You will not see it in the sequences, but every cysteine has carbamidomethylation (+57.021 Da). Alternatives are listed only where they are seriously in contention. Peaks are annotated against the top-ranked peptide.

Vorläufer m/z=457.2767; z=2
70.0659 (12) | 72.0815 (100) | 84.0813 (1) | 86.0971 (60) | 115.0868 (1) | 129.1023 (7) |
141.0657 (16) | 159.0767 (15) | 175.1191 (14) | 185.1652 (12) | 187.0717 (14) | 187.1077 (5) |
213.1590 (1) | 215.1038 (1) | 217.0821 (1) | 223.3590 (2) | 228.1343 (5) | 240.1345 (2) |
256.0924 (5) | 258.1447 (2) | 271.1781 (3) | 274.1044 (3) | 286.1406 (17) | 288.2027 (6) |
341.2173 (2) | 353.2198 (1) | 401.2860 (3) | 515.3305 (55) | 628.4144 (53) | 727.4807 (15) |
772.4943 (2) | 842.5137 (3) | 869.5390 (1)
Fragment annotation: 72.0815 Imm-V, 86.0971 Imm-L/I, 515.3305 y4+, 628.4144 y5+, 286.1406 b3+, 159.0767 a2+, 727.4807 y6+, 187.0717 b2+, 175.1191 y1+, 185.1652 internal VI-CO, 288.2027 y2+, 187.1077 internal DV-CO, 228.1343 internal IN, 401.2860 y3+, 271.1781 y2-NH3+, 842.5137 y7+, 258.1447 a3+, 341.2173 internal INL, 213.1590 internal VI, 215.1038 internal DV
Proposed peptide: ADVINLLR
Match confidence: very strong, 99%
Modified residues: none | Calculated mass: 912.5393 Da | Bond coverage: 7 of 7 | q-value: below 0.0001 | Taxon: Nitrososphaera viennensis | Neutral mass: 912.539 Da | Order taken from the database: none

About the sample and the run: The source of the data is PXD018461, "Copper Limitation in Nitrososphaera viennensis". Sample from Nitrososphaera viennensis EN76. The study examines how the soil ammonia-oxidizing archaeon Nitrososphaera viennensis responds to copper limitation induced by the chelator TETA. Transcriptomics compared copper-limited and copper-replete cultures. Proteomics covered only two copper-limited cultures harvested on day 13, with no control proteomes. The sample: strain: EN76; material: cells; treatment: copper limitation (TETA chelator); time: 13 days; extract: TRIzol protein extract. Protease for the digest: trypsin. Instrument: Q Exactive Plus. Fragment m/z values are singly charged equivalents where a charge could be assigned, and as recorded otherwise.